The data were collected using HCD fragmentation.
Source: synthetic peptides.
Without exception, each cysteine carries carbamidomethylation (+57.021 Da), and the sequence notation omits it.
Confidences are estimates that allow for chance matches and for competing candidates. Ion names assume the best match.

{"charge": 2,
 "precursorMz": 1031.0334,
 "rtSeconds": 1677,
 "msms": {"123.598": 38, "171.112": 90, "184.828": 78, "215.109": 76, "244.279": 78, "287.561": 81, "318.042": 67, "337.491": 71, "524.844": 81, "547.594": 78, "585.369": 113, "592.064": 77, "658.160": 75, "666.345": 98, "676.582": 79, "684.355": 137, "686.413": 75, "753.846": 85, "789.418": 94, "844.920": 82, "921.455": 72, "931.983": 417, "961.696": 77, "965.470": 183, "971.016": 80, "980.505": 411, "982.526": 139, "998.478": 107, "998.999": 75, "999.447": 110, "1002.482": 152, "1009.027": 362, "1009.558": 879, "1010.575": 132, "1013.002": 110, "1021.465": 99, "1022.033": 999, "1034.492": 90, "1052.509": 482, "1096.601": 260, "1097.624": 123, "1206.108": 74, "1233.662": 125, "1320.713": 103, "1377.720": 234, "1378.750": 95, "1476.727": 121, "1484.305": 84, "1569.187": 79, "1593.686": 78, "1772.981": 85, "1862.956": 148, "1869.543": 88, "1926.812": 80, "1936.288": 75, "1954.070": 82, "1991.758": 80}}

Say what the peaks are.
y5: 585.369
y6 +T: 686.413
y9 +PPE: 1009.558
y10 +S: 1096.601
y11 +H: 1233.662
y12 +S: 1320.713
y13 +G: 1377.720
y15++ +TV: 789.418
y18 +PST: 1862.956
y18++: 931.983
y19++ +P: 980.505
b7: 684.355
b10 +GSH: 965.470
b11 +S: 1052.509
b7-H2O: 666.345
b11-H2O: 1034.492
a2: 171.112
precursor-H2O++: 1022.033

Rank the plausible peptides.
TPPSTTVGSHSPPETPVLTR
Confidence: high, 99%

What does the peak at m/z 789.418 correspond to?
You are looking at y15++ at m/z 789.418, which corresponds to the last 15 residues (TVGSHSPPETPVLTR), charge 2+.

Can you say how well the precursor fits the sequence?
Expected m/z 1031.0342; deviation -0.8 ppm.